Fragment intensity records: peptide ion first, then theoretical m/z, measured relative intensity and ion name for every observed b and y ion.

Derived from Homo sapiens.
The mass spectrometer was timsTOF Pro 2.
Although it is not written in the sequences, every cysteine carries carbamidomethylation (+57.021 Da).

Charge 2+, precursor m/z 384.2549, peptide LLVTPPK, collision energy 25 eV
244.17/834 "y2"
341.22/999 "y3"
427.29/417 "b4"
442.27/334 "y4"
541.33/363 "y5"
654.42/417 "y6"

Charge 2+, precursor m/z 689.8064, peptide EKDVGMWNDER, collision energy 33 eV
373.17/366 "b3"
419.19/841 "y3"
472.24/999 "b4"
533.23/663 "y4"
660.30/801 "b6"
719.31/969 "y5"
850.35/376 "y6"
907.37/989 "y7"
1006.44/386 "y8"
1075.45/109 "b9"
1121.47/366 "y9"
1204.49/663 "b10"

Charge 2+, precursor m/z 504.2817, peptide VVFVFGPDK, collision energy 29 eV
346.21/391 "b3"
359.19/362 "y3"
416.21/562 "y4"
563.28/999 "y5"
662.35/362 "y6"
809.42/920 "y7"
908.49/450 "y8"

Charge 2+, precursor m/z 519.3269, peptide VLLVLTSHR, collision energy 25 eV
213.16/737 "b2"
326.24/457 "b3"
399.21/339 "y3"
425.31/614 "b4"
500.26/546 "y4"
538.40/681 "b5"
613.34/999 "y5"
712.41/931 "y6"
825.49/880 "y7"
938.58/517 "y8"

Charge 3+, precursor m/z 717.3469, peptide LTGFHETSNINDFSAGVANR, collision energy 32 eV
215.14/534 "b2"
360.20/454 "y3"
419.23/420 "b4"
459.27/397 "y4"
468.73/693 "y9^2"
494.23/482 "b9^2"
516.29/420 "y5"
550.77/284 "b10^2"
582.29/681 "y11^2"
587.33/795 "y6"
607.79/562 "b11^2"
665.31/568 "b12^2"
674.36/897 "y7"
685.33/386 "b6"
782.36/659 "b14^2"
786.38/216 "b7"
821.43/999 "y8"
846.39/511 "b16^2"
873.41/340 "b8"
936.45/573 "y9"
968.45/443 "y18^2"
987.45/494 "b9"
988.46/358 "b19^2"
1018.97/199 "y19^2"
1050.50/477 "y10"
1100.54/721 "b10"
1163.58/51 "y11"
1214.58/335 "b11"
1277.62/233 "y12"
1329.61/119 "b12"

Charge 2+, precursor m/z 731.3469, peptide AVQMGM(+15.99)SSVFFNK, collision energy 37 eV
299.17/743 "b3"
408.22/848 "y3"
430.21/709 "b4"
555.29/801 "y4"
634.27/999 "b6"
654.36/569 "y5"
741.39/743 "y6"
808.33/720 "b8"
828.43/709 "y7"
975.46/767 "y8"
1032.48/953 "y9"
1163.52/105 "y10"
1291.58/813 "y11"

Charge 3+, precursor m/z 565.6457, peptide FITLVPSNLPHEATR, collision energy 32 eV
261.16/506 "b2"
362.21/774 "b3"
412.22/682 "y7^2"
475.29/380 "b4"
512.76/774 "y9^2"
561.29/999 "y10^2"
610.82/689 "y11^2"
613.31/668 "y5"
710.36/697 "y6"
710.39/162 "b13^2"
823.44/500 "y7"
937.48/879 "y8"
1024.52/478 "y9"
1121.57/436 "y10"

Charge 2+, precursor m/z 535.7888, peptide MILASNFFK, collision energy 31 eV
245.13/999 "b2"
294.18/595 "y2"
441.25/999 "y3"
555.29/493 "y4"
642.32/698 "y5"
713.36/719 "y6"
826.45/588 "y7"
939.53/370 "y8"

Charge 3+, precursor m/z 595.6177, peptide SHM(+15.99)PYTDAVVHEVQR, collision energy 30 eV
225.10/799 "b2"
334.68/453 "y5^2"
372.13/482 "b3"
402.25/585 "y3"
424.67/877 "b7^2"
469.26/604 "y8^2"
531.29/999 "y4"
577.30/487 "y10^2"
658.83/351 "y11^2"
668.35/268 "y5"
707.36/565 "y12^2"
767.42/395 "y6"
780.88/492 "y13^2"
848.32/292 "b7"
866.48/214 "y7"
919.36/327 "b8"
1153.60/205 "y10"
1316.66/205 "y11"